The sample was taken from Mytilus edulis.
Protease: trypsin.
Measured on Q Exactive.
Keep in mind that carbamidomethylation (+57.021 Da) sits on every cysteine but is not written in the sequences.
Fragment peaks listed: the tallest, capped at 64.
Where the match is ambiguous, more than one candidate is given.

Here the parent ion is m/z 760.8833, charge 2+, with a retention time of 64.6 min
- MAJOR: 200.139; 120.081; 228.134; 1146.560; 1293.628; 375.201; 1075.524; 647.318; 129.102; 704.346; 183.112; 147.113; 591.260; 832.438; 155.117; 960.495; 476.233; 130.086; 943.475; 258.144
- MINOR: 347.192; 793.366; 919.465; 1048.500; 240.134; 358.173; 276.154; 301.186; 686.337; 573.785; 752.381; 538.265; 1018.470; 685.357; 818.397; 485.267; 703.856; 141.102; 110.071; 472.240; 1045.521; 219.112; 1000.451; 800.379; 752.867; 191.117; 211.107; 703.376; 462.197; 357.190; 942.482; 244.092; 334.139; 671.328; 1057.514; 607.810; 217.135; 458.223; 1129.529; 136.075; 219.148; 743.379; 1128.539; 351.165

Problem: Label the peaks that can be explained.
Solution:
- 147.113: y1 +K
- 276.154: y2 +E
- 347.192: y3 +A
- 476.233: y4 +E
- 591.260: y5 +D
- 704.346: y6 +I
- 832.438: y7 +K
- 960.495: y8 +Q
- 1075.524: y9 +D
- 538.265: y9(2+)
- 1146.560: y10 +A
- 573.785: y10(2+)
- 1293.628: y11 +F
- 647.318: y11(2+)
- 703.856: y12(2+) +L
- 228.134: b2 +NL
- 375.201: b3 +F
- 1045.521: b9
- 129.102: y1-18
- 130.086: y1-17
- 258.144: y2-18
- 458.223: y4-18
- 686.337: y6-18
- 942.482: y8-18
- 943.475: y8-17
- 472.240: y8-17(2+)
- 1057.514: y9-18
- 1129.529: y10-17
- 211.107: b2-17
- 357.190: b3-18
- 358.173: b3-17
- 200.139: a2
- 191.117: int FA-28
- 219.112: int FA
- 244.092: int DQ
- 334.139: int FAD
- 462.197: int FADQ
- 485.267: int DQKI
- 120.081: imm. F

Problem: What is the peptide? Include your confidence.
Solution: NLFADQKIDEAEK [99%]

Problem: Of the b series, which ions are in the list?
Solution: b2, b3 and b9.

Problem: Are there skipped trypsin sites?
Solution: The enzyme failed to cut after K7, giving a count of 1.